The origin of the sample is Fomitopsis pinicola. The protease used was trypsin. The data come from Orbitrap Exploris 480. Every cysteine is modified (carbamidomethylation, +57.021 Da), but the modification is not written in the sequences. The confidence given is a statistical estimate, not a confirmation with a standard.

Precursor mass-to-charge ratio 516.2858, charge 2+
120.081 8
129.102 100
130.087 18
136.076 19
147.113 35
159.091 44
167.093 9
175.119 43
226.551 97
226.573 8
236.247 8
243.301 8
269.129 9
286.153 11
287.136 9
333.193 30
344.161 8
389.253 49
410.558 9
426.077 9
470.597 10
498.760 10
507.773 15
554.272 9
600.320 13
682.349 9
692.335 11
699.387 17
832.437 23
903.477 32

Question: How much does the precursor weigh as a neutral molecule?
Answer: It is 1030.557 Da, since (m/z − 1.00728) × 2 gives that value.

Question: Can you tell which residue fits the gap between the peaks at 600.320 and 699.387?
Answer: The match is valine (V): gap 99.067, residue mass 99.068.

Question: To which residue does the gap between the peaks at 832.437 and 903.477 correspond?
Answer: Measured gap 71.040 versus residue mass 71.037: a match to alanine (A).

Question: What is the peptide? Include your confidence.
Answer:
1. KAGNTQVWK (confident)

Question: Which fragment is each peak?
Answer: 129.102 y1-H2O, 130.087 y1-NH3, 147.113 y1, 159.091 immonium W, 333.193 y2, 344.161 internal-NTQ, 507.773 p-NH3++, 600.320 b6, 682.349 b7-NH3, 699.387 b7, 832.437 y7, 903.477 y8